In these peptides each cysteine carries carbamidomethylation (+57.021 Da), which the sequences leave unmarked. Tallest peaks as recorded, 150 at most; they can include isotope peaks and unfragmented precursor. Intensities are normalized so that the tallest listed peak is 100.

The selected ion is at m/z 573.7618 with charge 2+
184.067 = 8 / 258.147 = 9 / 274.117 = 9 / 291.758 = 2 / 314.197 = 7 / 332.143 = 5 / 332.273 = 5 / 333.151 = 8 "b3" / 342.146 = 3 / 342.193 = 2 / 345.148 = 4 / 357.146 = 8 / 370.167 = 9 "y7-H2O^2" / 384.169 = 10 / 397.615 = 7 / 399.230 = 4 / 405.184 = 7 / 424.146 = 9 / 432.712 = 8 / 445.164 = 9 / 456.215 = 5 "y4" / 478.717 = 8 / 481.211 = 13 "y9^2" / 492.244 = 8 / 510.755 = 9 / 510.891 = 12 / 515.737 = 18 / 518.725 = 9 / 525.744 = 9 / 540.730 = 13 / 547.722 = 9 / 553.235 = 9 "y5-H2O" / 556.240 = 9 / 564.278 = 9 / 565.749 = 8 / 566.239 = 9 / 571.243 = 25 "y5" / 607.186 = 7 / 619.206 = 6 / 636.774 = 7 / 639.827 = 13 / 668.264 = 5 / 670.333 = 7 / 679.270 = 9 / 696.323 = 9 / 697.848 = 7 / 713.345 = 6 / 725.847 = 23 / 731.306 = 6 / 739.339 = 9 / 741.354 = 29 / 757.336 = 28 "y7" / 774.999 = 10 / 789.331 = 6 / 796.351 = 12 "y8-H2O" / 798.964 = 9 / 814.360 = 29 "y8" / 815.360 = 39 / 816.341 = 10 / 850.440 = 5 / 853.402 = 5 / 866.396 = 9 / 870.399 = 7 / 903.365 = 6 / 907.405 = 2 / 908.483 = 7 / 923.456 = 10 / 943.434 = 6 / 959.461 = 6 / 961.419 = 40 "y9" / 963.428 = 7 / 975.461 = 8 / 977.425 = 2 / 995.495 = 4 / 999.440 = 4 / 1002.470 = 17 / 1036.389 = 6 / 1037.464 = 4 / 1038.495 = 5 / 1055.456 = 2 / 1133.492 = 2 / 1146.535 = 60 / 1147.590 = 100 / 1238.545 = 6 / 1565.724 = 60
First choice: GQFGSVDDGHK
Posterior probability: 0.99
Modifications: none
Elemental formula: C48H71N15O18
Calculated mass: 1145.5102 Da
Precursor mass error: -1.0 ppm
Protein: Disintegrin and metalloproteinase domain-containing protein 5 (Adam5, Q3TTE0)
Position in protein: 661-671
Taxon: Mus musculus
Neutral mass: 1145.509 Da

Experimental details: Biological source: Mus musculus. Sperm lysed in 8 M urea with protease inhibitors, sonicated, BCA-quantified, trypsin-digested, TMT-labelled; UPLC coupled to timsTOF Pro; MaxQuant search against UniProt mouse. Recorded for this sample: material: sperm from caudal epididymis; time: 8 weeks old; multiplexed genotypes: Tmem232 knockout and wild type. Peptides were generated by digestion with trypsin. Acquired on timsTOF Pro. Multiply charged fragments may be listed at their singly charged m/z, since the data were charge-deconvoluted.